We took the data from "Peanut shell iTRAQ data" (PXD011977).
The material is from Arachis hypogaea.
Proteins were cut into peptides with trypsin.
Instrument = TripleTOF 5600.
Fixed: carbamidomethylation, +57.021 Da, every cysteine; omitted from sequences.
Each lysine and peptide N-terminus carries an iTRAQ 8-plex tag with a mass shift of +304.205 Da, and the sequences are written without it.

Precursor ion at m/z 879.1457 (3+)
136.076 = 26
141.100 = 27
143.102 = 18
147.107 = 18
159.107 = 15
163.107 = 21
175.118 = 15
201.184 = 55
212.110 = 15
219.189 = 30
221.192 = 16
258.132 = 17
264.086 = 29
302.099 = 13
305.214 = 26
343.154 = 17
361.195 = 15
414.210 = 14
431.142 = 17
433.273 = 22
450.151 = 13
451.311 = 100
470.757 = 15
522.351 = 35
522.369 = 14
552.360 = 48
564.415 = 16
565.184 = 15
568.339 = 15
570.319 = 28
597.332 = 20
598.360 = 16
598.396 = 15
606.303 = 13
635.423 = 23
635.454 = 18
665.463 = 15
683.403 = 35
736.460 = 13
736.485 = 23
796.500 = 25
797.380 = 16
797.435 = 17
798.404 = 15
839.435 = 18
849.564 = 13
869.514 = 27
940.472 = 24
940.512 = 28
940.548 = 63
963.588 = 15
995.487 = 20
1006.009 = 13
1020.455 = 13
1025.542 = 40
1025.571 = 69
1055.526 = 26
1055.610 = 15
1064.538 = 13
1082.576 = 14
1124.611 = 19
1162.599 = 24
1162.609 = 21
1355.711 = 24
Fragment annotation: y1 451.311 | y2 598.396 | y5 940.512 | y5^2 470.757 | y6 1055.526 | b2 433.273 | b3 570.319 | b4 683.403 | b5 796.500 | b7 1025.571 | b8 1124.611 | b9-H2O^2 597.332 | b14-H2O^2 839.435
Matches: {"GAHLINDVSAGQLDPNMFK": "high"}
Modified residues: only the fixed ones
Intensity explained: 28%
Backbone bonds with an ion: 10 of 18
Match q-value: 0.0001
Measured neutral mass: 2634.415 Da
Residues whose order the peaks leave open: G1-A2, N6-D7, S9-L13, P15-M17